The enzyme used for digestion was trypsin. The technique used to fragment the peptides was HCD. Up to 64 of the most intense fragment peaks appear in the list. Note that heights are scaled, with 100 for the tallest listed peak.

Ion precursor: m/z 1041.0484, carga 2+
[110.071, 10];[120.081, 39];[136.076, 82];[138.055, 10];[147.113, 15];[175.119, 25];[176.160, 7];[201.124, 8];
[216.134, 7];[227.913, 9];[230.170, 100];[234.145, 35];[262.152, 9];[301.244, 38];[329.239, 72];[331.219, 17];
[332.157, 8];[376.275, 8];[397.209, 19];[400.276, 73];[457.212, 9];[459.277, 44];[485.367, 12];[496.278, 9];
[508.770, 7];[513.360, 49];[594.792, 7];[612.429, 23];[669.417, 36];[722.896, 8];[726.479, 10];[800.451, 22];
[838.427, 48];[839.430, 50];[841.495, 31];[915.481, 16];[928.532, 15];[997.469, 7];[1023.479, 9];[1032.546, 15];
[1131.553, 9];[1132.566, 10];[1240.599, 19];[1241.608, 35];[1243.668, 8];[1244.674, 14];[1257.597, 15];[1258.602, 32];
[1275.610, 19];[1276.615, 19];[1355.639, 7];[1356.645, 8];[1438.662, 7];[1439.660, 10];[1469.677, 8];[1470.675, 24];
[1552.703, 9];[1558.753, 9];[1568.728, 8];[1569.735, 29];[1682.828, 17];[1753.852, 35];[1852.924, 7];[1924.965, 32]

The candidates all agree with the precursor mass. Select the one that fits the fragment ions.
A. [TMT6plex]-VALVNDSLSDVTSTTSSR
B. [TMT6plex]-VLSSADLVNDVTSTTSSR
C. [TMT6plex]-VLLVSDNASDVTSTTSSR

(A)
Matched b and y fragment ions: 15 for A, 5 for B and 5 for C.

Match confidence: near certain
Peaks accounted for: {"y1": 175.119, "cleaved tag": 230.170, "y2": 262.152, "a1": 301.244, "b1": 329.239, "y3-NH3": 332.157, "b2": 400.276, "a3": 485.367, "b3": 513.360, "b4": 612.429, "b5": 726.479, "y8": 838.427, "y8 M+1": 839.430, "b6": 841.495, "b7": 928.532, "prec-NH3^2": 1032.546, "y12": 1240.599, "b10": 1243.668, "y13": 1355.639, "y13 M+1": 1356.645, "y14": 1469.677, "y15": 1568.728}